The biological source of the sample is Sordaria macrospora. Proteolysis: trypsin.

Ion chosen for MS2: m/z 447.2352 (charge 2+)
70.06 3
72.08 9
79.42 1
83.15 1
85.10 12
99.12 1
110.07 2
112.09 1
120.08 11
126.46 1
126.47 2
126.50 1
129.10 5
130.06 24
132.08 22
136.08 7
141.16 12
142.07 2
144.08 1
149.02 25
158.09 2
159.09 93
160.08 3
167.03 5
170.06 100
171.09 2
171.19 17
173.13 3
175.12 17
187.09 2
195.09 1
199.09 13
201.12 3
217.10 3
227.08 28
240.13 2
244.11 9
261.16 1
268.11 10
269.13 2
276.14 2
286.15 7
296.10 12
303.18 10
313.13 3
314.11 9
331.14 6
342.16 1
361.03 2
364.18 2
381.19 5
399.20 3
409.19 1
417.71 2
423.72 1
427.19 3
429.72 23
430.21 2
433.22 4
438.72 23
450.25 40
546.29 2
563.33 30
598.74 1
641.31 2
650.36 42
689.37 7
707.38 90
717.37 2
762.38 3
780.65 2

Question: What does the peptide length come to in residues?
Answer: 7 residues long.

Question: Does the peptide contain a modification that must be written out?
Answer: No, there is none to report.

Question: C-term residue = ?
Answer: Arginine (R).

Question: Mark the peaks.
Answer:
y1 +R	175.12
y2 +Q	303.18
y3 +F	450.25
y4 +L	563.33
y5 +S	650.36
y6 +G	707.38
b2 +WG	244.11
b3 +S	331.14
y1-NH3	158.09
y2-NH3	286.15
y3-NH3	433.22
y6-H2O	689.37
b3-H2O	313.13
precursor-NH3²⁺	438.72
internal SL-CO	173.13
internal SL	201.12
internal FQ	276.14
Imm-R-NH3	112.09
Imm-F	120.08
Imm-W	159.09

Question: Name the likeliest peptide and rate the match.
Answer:
- WGSLFQR (0.99)

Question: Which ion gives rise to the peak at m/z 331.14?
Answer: The peak at m/z 331.14 is assigned to b3, which represents the first 3 residues (WGS), charge 1+.

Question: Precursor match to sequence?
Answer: The calculated m/z comes out at 447.2350, for an error of +0.3 ppm.

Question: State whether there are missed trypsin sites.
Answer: None were missed.